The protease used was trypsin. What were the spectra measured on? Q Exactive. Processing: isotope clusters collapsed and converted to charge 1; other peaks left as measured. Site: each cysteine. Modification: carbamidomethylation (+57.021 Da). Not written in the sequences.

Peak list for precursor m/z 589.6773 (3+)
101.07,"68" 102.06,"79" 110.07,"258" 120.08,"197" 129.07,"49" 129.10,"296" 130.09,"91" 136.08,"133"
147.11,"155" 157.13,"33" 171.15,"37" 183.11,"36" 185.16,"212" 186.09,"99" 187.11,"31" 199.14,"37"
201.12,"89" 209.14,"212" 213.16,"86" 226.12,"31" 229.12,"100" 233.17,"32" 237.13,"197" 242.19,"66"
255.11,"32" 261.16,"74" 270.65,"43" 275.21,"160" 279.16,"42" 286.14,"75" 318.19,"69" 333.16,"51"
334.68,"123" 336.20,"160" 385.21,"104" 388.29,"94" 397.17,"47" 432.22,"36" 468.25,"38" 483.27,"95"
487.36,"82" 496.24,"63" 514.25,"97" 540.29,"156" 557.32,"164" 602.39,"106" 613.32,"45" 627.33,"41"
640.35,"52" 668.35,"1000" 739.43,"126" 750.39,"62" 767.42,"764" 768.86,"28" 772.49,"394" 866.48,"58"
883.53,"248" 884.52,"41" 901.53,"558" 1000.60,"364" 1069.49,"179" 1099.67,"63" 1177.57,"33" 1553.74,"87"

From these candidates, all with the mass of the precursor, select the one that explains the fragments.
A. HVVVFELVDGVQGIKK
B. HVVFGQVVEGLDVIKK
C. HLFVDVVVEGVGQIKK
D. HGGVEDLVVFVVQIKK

B

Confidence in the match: secure, 99%
Identified fragments: y1 (147.11); y2 (275.21); y3 (388.29); y4 (487.36); y5 (602.39); y7 (772.49); y8 (901.53); y9 (1000.60); y10 (1099.67); b2 (237.13); b3 (336.20); b4 (483.27); b5 (540.29); b5^2+ (270.65); b6 (668.35); b6^2+ (334.68); b7 (767.42); b8 (866.48); y1-H2O (129.10); y1-NH3 (130.09); y8-H2O (883.53); b3-H2O (318.19); b7-NH3 (750.39); a2 (209.14); a7 (739.43); int VV-CO (171.15); int VI-CO (185.16); int GQ (186.09); int VV (199.14); int VE-CO (201.12); int VI (213.16); int VE (229.12); int IK (242.19); int VEG (286.14); int FGQ (333.16); int VVEG (385.21); int VFGQ (432.22); imm(Q) (101.07); imm(E) (102.06); imm(H) (110.07); imm(F) (120.08)